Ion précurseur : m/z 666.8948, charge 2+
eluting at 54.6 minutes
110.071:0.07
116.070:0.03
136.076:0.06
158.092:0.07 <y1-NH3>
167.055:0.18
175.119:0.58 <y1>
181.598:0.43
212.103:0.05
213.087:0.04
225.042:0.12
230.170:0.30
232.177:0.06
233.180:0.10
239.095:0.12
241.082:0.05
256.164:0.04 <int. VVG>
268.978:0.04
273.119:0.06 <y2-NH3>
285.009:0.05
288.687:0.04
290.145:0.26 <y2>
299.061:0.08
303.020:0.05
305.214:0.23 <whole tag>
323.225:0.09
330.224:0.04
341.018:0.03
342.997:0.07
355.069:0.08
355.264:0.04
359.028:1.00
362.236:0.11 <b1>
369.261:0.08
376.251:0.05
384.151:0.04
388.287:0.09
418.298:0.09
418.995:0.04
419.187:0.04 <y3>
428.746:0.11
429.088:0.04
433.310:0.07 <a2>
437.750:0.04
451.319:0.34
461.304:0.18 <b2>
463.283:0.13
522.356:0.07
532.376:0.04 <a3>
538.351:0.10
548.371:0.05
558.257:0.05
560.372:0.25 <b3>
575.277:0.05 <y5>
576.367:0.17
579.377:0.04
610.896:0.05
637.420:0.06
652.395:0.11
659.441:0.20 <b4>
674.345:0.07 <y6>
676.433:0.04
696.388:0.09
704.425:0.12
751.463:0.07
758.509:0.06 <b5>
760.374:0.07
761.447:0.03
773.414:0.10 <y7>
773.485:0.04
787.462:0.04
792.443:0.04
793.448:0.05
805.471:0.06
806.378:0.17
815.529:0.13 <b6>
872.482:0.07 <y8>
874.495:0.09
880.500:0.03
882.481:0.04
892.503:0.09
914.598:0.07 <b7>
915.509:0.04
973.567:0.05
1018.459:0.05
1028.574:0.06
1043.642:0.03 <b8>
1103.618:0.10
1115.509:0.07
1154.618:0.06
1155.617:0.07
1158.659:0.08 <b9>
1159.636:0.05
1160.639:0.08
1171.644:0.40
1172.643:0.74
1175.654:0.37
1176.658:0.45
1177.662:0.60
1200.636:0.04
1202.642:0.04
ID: [TMTpro]-GVVVVGVEDR
Est. probability: 99%
Formula: C52[13C]7H102N14[15N]2O18 | Calculated mass: 1331.7734 Da | Intensity explained: 23% | Protein match: Translational activator of cytochrome c oxidase 1 (Taco1, Q8K0Z7) | Residues: 184-193 | Neutral mass: 1331.775 Da

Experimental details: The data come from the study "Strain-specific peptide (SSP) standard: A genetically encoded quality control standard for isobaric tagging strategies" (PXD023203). Organism(s): Mus musculus. The sample: material: liver; mixed channels: liver from 8 mouse strains (129S1/SvImJ, A/J, C57BL/6J, CAST/EiJ, NOD/ShiLtJ, NZO/HlLtJ, PWK/PhJ, WSB/EiJ). For digestion, trypsin was used. Instrument used: Orbitrap Eclipse. Fragmentation used: HCD.